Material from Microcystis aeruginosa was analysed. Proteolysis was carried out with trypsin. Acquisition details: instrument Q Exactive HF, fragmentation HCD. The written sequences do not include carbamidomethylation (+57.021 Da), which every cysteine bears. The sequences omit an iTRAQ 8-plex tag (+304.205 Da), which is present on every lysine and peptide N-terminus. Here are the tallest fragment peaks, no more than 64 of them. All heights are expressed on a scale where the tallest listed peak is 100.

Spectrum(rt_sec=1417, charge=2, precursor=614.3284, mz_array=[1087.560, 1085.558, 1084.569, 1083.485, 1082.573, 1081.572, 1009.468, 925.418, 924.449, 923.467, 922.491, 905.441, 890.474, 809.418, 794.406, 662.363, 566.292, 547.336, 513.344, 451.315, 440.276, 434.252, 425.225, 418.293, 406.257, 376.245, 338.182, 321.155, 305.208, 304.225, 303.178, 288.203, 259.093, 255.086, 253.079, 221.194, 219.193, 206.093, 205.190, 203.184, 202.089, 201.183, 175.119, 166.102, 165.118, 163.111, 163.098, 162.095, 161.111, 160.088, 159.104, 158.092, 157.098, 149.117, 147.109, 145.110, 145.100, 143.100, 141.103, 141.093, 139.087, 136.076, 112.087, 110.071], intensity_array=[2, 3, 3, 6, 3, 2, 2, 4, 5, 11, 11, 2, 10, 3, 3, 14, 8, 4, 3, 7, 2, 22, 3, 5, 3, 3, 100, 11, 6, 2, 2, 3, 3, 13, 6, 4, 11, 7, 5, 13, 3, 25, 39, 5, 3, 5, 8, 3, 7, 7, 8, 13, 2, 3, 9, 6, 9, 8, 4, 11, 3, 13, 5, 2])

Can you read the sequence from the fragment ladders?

With a charge of 2+, the precursor at m/z 614.3284 amounts to 1226.642 Da as a neutral molecule.

Beginning at water plus a proton (19.018), read the y ions from the C-terminus:
y1 175.119: +156.101 = R
y2 338.182: +163.063 = Y
y4 566.292: +228.110 = a gap that fits D + L/I, or E + V, or M + P (order open)
y6 794.406: +228.114 = a gap that fits D + L/I, or E + V (order open)
From the final y ion to the full peptide (MH+): 433.24 = E with the terminal +304.21

In the b series, reading runs from the N-terminus and begins at a proton (1.007):
b1 434.252: +433.245 = E with the terminal +304.21
b2 547.336: +113.084 = L/I
b3 662.363: +115.027 = D
b5 890.474: +228.111 = a gap that fits D + L/I, or E + V, or M + P (order open)
Final b -> MH+ less water: 319.16 = a gap that fits R + Y (order open)

These steps get as far as ELD{228.111}YR, leaving the gaps open. L stands for leucine or isoleucine, which have the same mass.

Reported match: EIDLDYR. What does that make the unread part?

- LD: calculated 228.111, observed 228.111
Whole peptide: calculated 1226.645 Da, measured 1226.642.

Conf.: strong
Matched peaks:
y1+	175.119
y2+	338.182
y4+	566.292
y6+	794.406
b1+	434.252
b2+	547.336
b3+	662.363
b5+	890.474
y1-NH3+	158.092
y2-NH3+	321.155
a1+	406.257
Imm-R-NH3	112.087
Imm-Y	136.076